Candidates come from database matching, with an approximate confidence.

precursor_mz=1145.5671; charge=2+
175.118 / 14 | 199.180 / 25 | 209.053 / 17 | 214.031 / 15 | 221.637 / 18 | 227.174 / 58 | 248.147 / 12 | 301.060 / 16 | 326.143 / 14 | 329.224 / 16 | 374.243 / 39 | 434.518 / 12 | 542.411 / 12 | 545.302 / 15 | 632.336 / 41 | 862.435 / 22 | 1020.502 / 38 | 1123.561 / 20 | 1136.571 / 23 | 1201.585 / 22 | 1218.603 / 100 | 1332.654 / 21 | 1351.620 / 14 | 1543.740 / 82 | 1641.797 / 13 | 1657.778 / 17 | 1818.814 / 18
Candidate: LLFVC[Carbamidomethyl]NPNNPTGTMVSAEAVR [firm, 99%]
PTMs: carbamidomethylation on C5
Monoisotopic mass: 2289.1246 Da
Precursor mass error: -2.1 ppm
Explained intensity: 76%
Backbone bonds with an ion: 11 of 20
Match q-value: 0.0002
From protein: Histidinol-phosphate aminotransferase (hisC, A0A0K2G736)
Location: 156-176
Taxon: Nitrospira moscoviensis
Observed mass: 2289.120 Da
Order taken from the database: V4-C5, P7-N8, P10-T11, G12-T13, M14-V15, A17-V20
Annotated peaks:
- 175.118: y1+
- 199.180: a2+
- 227.174: b2+
- 326.143: int(NPN)
- 374.243: b3+
- 545.302: y5+
- 632.336: y6+
- 862.435: y8+
- 1020.502: y10+
- 1136.571: prec-H2O++
- 1201.585: y12-NH3+
- 1218.603: y12+
- 1332.654: y13+
- 1543.740: y15+
- 1641.797: b15-NH3+
- 1657.778: y16+

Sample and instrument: The sample analysed here came from Nitrospira moscoviensis. The sample: run type: fraction series; strain: M-1; genome: NZ_CP011801.1; material: cells; medium: NOB mineral salts medium with nitrite; setting: membrane bioreactor, steady state; extract: soluble protein fraction, high pH reversed-phase fractionated; fraction: high pH fraction 7. Cleaved with trypsin. Data were collected on Q Exactive.